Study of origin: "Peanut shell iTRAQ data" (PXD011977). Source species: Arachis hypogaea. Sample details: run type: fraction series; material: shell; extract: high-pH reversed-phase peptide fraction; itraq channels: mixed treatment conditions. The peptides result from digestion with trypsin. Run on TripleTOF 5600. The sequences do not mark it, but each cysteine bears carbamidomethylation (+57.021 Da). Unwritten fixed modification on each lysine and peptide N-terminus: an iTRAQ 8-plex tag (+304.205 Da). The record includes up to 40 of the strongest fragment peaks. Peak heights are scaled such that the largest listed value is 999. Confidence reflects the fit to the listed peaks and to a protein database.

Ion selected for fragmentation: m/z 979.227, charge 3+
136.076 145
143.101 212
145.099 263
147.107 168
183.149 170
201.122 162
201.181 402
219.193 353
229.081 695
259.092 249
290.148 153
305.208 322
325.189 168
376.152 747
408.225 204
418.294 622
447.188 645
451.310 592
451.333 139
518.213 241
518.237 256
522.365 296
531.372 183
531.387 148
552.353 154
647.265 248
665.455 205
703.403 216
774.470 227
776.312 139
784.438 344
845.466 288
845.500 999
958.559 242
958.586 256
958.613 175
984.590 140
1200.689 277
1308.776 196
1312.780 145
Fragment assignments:
y1: 451.310
y2: 522.365
y4: 784.438
b1: 418.294
b2: 531.387
b5: 774.470
b6: 845.500
b7: 958.586
b9: 1200.689
int LNP: 325.189
Match: LLGDAAINQLSLNPLNTVFDAK - 90%
Modifications: only the fixed ones | Share of listed intensity explained: 33% | Bonds covered: 9 of 21 | Observed mass: 2934.659 Da